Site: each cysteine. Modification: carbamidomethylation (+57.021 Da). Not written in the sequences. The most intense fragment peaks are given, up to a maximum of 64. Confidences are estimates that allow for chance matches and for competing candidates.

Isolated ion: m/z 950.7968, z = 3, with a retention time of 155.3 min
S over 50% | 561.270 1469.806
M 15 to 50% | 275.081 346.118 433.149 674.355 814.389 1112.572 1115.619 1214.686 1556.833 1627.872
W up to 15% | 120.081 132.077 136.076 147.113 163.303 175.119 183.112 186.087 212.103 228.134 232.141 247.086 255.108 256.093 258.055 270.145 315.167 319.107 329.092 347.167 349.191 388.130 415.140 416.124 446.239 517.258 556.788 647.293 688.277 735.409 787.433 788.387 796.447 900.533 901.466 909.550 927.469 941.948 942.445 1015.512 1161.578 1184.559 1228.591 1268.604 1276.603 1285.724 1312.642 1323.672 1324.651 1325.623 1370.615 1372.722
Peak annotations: y1 = 175.119, b2 = 228.134, y2 = 232.141, b3 = 315.167, y3 = 347.167, y4 = 446.239, y10^2+ = 556.788, y5 = 561.270, y7 = 788.387, y8 = 901.466, y9 = 1015.512, y10 = 1112.572, y23^2+ = 1268.604
Interpretation: LNSPCIMVVNHDASSIPNLQVDVDGR
Confidence: very likely, 90%
Other candidates: -
PTMs: only the fixed ones
Intensity explained: 21%
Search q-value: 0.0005
Protein: RNA cytosine-C(5)-methyltransferase NSUN2 (NSUN2, Q5ZLV4)
Species: Gallus gallus
Order not shown by the fragments: L1-N2, P4-I16, Q20-V21

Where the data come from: Experimental condition: organism: Gallus gallus; fraction: high-pH fraction 7. Proteins were subjected to digestion with trypsin. For these measurements the instrument was Q Exactive and fragmentation was done by HCD.